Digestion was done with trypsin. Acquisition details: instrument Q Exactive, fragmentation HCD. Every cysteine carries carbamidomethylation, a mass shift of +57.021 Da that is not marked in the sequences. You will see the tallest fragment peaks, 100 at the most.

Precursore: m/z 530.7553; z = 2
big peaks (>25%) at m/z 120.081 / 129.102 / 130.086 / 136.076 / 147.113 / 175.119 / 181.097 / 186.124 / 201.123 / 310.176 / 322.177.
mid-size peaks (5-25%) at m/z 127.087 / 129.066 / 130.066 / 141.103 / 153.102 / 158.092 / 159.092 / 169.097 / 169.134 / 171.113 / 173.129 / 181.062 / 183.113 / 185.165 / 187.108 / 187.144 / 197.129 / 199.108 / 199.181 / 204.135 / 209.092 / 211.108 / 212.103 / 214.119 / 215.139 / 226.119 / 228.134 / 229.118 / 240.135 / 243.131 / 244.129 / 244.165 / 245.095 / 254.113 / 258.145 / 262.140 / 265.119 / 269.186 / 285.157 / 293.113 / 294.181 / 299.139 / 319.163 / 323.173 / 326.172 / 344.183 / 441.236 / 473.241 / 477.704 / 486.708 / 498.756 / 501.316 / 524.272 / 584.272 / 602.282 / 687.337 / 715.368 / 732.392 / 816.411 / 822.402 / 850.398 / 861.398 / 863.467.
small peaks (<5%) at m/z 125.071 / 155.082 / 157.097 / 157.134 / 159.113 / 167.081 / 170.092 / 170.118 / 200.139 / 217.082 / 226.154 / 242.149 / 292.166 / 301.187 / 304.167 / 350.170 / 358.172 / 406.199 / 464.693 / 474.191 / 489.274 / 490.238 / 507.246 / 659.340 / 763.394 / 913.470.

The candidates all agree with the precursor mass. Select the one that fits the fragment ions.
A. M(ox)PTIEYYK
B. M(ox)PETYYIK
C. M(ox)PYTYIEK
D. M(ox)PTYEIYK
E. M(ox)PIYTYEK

Option: A; peptide: M(ox)PTIEYYK. The b and y ion matches total 8 for A, 5 for B, 4 for C, 6 for D and 5 for E.

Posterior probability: 99%
Assigned peaks: 147.113 y1 +K, 310.176 y2 +Y, 473.241 y3 +Y, 602.282 y4 +E, 715.368 y5 +I, 816.411 y6 +T, 913.470 y7 +P, 245.095 b2 +M(ox)P, 129.102 y1-H2O, 130.086 y1-NH3, 292.166 y2-H2O, 584.272 y4-H2O, 181.097 b2-CH4SO, 524.272 b5-CH4SO, 687.337 b6-CH4SO, 850.398 b7-CH4SO, 498.756 parent-CH4SO^2, 326.172 TIE-H2O internal, 344.183 TIE internal, 406.199 IEY internal, 441.236 PTIE internal, 507.246 TIEY internal, 136.076 immonium Y